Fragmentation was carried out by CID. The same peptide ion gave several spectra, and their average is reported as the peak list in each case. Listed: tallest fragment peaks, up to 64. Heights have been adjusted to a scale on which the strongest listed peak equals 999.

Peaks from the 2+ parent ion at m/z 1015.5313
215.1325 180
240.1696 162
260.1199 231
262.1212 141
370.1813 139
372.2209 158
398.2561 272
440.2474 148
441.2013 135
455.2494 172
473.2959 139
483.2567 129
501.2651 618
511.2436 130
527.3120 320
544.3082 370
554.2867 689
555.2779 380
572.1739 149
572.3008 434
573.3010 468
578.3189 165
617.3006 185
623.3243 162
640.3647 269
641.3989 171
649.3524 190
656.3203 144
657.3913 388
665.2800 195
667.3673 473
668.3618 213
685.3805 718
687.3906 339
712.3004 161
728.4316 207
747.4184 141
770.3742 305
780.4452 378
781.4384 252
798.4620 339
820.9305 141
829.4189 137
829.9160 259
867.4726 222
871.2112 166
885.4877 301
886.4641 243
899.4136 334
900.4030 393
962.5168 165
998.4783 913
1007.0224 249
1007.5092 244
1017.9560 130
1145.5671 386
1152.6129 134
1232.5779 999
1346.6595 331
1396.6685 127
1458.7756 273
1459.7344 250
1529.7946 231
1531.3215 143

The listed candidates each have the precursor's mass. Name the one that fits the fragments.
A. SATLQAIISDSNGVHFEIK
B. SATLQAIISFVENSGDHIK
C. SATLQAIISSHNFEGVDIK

Which one? B, SATLQAIISFVENSGDHIK. Matched b and y fragment ions: 12 for A, 15 for B and 12 for C.

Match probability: 99%
Assignments: y6 = 656.3203, y7 = 770.3742, y8 = 899.4136, y9 = 998.4783, y10 = 1145.5671, y11 = 1232.5779, y13 = 1458.7756, y14 = 1529.7946, y15++ = 829.4189, b3 = 260.1199, b5 = 501.2651, b6 = 572.3008, b7 = 685.3805, b8 = 798.4620, b9 = 885.4877, y15-NH3++ = 820.9305, b5-H2O = 483.2567, b6-H2O = 554.2867, b6-NH3 = 555.2779, b7-H2O = 667.3673, b7-NH3 = 668.3618, b8-H2O = 780.4452, b8-NH3 = 781.4384, b9-H2O = 867.4726, a6 = 544.3082, a7 = 657.3913, precursor-NH3++ = 1007.0224, int TL = 215.1325, y15++ M+1 = 829.9160, precursor-NH3++ M+1 = 1007.5092